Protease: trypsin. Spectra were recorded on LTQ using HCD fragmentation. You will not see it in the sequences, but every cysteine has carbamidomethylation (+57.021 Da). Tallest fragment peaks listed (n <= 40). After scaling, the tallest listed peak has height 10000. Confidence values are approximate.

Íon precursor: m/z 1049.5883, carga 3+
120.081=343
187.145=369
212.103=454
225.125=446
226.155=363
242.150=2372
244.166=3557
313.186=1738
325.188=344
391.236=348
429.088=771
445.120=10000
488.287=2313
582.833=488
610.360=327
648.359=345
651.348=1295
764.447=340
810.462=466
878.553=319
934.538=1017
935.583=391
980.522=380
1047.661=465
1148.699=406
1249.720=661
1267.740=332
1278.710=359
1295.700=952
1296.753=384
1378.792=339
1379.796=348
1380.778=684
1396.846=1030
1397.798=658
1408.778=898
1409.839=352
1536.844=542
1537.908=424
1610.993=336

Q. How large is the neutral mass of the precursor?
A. The calculation (m/z − 1.00728) × 3 returns 3145.743 Da.

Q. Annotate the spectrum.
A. 244.166 = y2, 391.236 = y3, 488.287 = y4, 651.348 = y5, 764.447 = y6, 934.538 = y8, 1047.661 = y9, 1148.699 = y10, 1249.720 = y11, 1396.846 = y12, 1610.993 = y14, 242.150 = b2, 313.186 = b3, 582.833 = b11++, 1295.700 = b12, 648.359 = b12++, 1408.778 = b13, 1536.844 = b14, 1378.792 = b25++, 226.155 = y2-H2O, 1379.796 = y12-NH3, 225.125 = b2-NH3, 1278.710 = b12-NH3, 810.462 = b15-H2O++, 1380.778 = a13, 120.081 = imm. F

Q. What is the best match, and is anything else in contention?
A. IQALNGPLRSNMIQTIFTTIGLLYPFPK, probability 99%

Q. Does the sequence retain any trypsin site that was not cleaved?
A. Missed sites: 1, after R9.

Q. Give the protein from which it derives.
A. Tenascin (TNC, P24821), residues 1955 to 1982.

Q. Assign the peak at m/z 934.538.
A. The signal at m/z 934.538 corresponds to y8, namely the last 8 residues (GLLYPFPK), charge 1+.